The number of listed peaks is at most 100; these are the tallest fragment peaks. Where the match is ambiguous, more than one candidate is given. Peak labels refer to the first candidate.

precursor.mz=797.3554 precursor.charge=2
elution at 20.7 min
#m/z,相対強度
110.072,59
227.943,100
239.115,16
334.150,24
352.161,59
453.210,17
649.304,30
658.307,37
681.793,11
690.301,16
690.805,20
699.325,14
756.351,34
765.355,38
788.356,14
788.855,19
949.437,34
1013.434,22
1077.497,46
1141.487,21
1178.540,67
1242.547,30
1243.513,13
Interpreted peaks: y5 = 699.325 | y8 +AEN = 1013.434 | y9 +Q = 1141.487 | y10 +T = 1242.547 | y11++ +H = 690.301 | b3 +DVH = 352.161 | b4 +T = 453.210 | y8-CH4SO = 949.437 | y9-CH4SO = 1077.497 | y10-CH4SO = 1178.540 | y11-CH4SO++ = 658.307 | y11-NH3++ = 681.793 | b3-H2O = 334.150 | parent-CH4SO++ = 765.355 | parent-H2O++ = 788.356 | immonium H = 110.072 | y11++ iso1 = 690.805 | parent-H2O++ iso1 = 788.855
Peptide candidates: {"DVHTQAENTEFM(ox)R": "90%"}
Modifications: oxidation on M12; Calculated mass: 1592.6889 Da; Precursor mass error: +4.6 ppm; Bonds covered: 5 of 12; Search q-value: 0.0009; Order not fixed by the main ion series: D1-V2, A6-N8, T9-R13

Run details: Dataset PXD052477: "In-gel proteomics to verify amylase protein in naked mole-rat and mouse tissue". The study covers Mus musculus and Heterocephalus glaber. Experimental condition: extract: in-gel tryptic digest. Digestion enzyme: trypsin. Run on Orbitrap Exploris 480, fragmented with HCD.